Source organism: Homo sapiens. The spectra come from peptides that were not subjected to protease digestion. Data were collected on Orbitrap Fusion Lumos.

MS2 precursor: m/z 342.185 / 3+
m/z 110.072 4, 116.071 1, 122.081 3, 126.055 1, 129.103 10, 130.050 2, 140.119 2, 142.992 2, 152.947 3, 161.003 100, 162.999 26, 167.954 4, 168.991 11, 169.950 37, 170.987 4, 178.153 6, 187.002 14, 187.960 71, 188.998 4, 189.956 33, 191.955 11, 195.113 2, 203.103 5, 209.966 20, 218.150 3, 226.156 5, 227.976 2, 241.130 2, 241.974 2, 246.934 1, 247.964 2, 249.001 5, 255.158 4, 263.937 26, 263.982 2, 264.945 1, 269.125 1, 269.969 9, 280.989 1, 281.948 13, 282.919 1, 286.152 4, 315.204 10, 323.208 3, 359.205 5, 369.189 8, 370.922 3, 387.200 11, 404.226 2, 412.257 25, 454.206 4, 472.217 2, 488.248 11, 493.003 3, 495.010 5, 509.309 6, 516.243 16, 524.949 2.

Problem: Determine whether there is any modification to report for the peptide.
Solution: The answer is no.

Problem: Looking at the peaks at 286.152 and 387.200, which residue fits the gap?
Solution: Gap 101.048: threonine (T), residue mass 101.048.

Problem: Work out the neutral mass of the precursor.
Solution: 1023.533 Da; that is (m/z − 1.00728) times 3.

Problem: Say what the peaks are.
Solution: 218.150 = y2 | 315.204 = y3 | 412.257 = y4 | 509.309 = y5 | 255.158 = y5²⁺ | 286.152 = b2 | 387.200 = b3 | 516.243 = b4 | 269.125 = b2-NH3 | 369.189 = b3-H2O | 359.205 = a3 | 488.248 = a4

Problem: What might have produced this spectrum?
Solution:
- RETEPPPKA (0.99)

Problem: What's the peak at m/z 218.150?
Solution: The ion y2 gives the peak at m/z 218.150; it corresponds to the last 2 residues (KA), charge 1+.

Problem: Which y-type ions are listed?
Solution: y2, y3, y4 and y5.

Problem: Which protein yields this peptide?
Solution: DNA ligase 1 (LIG1, P18858), residues 29 to 37.

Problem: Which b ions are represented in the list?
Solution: b2, b3 and b4.